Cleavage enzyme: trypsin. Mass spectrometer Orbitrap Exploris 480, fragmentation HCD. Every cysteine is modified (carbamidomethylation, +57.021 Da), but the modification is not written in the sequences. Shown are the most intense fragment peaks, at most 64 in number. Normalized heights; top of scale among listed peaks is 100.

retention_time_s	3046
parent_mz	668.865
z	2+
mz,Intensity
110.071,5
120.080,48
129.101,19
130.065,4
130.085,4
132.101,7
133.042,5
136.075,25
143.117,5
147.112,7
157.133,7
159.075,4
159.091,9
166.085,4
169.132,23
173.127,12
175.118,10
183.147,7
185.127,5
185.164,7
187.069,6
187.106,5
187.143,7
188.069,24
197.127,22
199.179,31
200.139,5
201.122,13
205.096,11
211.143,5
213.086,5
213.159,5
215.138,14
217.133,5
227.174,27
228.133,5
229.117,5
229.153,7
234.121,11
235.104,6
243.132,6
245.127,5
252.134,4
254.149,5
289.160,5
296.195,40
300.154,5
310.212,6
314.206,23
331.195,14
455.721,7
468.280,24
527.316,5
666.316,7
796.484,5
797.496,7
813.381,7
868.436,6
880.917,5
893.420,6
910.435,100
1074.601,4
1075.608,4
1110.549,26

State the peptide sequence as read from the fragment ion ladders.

Precursor record: m/z 668.865 | charge 2+ | neutral mass 1335.715 Da.

In the y series, reading runs from the C-terminus and begins at water plus a proton (19.018):
y1 175.118: +156.100 = R
y2 289.160: +114.042 = N
y(n) 666.316: +377.156 = unidentified residues
y(n) 813.381: +147.065 = F
y(n) 910.435: +97.054 = P
y(n) 1110.549: +200.114 = a mass that would fit L/I + S, or T + V
Last y ion to whole peptide (MH+): 226.17 = perhaps L/I + L/I

b series from the N-terminal end, starting value H+ (1.007):
b2 227.174: +226.167 = perhaps L/I + L/I
b3 314.206: +87.032 = S

Between the cleavages of b 314.206 and y 910.435, by the precursor mass: 113.09 = L/I

Sequence with mass gaps: <gap 226.167>SLPF<gap 377.156>NR. I and L are not distinguished.

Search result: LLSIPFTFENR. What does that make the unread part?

226.167 Da is LL, whose residues add up to 226.168.
377.156 Da is TFE, whose residues add up to 377.159.
The whole peptide comes to 1335.719 Da, against 1335.715 measured.

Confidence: very strong
Annotated peaks:
175.118 y1
289.160 y2
666.316 y5
813.381 y6
910.435 y7
455.721 y7(2+)
1110.549 y9
227.174 b2
314.206 b3
296.195 b3-18
199.179 a2
173.127 internal LS-28
183.147 internal IP-28
201.122 internal LS
211.143 internal IP
217.133 internal PF-28
245.127 internal PF
120.080 Imm-F